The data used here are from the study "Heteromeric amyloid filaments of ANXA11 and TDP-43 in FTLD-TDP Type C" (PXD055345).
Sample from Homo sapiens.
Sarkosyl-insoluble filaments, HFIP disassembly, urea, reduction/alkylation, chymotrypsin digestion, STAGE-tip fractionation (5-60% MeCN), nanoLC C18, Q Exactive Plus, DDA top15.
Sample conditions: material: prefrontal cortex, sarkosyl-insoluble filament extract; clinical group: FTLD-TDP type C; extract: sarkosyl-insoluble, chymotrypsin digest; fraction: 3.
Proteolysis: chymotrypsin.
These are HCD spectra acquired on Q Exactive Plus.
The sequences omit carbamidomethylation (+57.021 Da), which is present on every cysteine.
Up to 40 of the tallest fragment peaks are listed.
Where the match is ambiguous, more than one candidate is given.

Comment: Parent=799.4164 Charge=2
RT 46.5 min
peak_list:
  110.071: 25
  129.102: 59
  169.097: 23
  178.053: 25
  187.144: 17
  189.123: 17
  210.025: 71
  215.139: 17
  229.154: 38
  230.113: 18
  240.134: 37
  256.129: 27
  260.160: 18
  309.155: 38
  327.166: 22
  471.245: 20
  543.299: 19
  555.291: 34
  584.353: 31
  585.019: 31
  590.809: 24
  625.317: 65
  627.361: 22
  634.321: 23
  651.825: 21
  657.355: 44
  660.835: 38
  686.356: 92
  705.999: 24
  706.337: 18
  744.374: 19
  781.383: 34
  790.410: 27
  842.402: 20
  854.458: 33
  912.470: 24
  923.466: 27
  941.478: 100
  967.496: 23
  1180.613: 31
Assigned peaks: 189.123 y2, 260.160 y3, 657.355 y8, 912.470 y11, 686.356 b7, 854.458 b9, 941.478 b10, 471.245 b10++, 555.291 b12++, 1180.613 b13, 590.809 b13++, 634.321 b14++, 923.466 b10-H2O, 625.317 b14-H2O++, 660.835 b15-H2O++, 129.102 a2, 790.410 precursor-H2O++, 169.097 int AP, 230.113 int AAS, 240.134 int APA, 256.129 int SAP, 327.166 int SAPA
Match: VGRQSSAPASPAASAAGL [90%]
Modifications: none | Elemental formula: C66H112N22O24 | Error: -2.3 ppm | Share of listed intensity explained: 62% | Bond coverage: 8 of 17 | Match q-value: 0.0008 | Order not shown by the fragments: V1-A7, P8-A9, P11-A12, G17-L18